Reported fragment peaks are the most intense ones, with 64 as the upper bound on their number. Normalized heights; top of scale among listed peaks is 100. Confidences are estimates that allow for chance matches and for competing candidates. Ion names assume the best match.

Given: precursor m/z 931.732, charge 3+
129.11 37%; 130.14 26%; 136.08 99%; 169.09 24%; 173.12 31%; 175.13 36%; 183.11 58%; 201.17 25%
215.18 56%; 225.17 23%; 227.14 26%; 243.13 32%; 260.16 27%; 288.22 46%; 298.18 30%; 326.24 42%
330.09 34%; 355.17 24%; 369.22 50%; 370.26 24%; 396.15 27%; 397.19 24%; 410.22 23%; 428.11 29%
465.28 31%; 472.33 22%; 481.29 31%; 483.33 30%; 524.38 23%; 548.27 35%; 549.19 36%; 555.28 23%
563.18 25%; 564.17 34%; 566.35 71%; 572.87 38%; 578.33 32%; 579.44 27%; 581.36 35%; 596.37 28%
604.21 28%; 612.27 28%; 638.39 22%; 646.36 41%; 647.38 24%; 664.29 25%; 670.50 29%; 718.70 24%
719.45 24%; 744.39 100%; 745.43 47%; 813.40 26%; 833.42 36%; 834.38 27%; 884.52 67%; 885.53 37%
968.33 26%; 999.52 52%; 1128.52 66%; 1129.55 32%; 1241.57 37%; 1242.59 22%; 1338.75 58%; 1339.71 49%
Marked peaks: 175.13 is y1, 227.14 is b3^2, 288.22 is y2, 355.17 is b3-H3PO4, 483.33 is b4-H3PO4, 563.18 is b4-H2O, 566.35 is b14^3, 581.36 is b4, 647.38 is y5, 664.29 is b5-H3PO4, 670.50 is y11^2 or b11-H2O^2, 718.70 is y12^2 or b12-H2O^2, 744.39 is y6, 745.43 is y6 M+1, 813.40 is y7-H3PO4, 884.52 is y8-H3PO4, 885.53 is y8-H3PO4 M+1, 968.33 is y17^2, 999.52 is y9-H3PO4, 1128.52 is y10-H3PO4, 1129.55 is y10-H3PO4 M+1
Candidate sequences:
1. ERS[Phospho]KT[Phospho]PPSNLSPIEDAS[Phospho]PTEELR, tentative
2. ERS[Phospho]KTPPSNLS[Phospho]PIEDAS[Phospho]PTEELR, doubtful
3. ERS[Phospho]KTPPS[Phospho]NLSPIEDAS[Phospho]PTEELR, doubtful
4. ERSKT[Phospho]PPSNLS[Phospho]PIEDAS[Phospho]PTEELR, doubtful
Organism: Mus musculus
Observed mass: 2792.174 Da

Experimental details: Sampled organism(s): Mus musculus. The instrument was Orbitrap Fusion Lumos. Expect fragment mass errors of up to 0.5 m/z.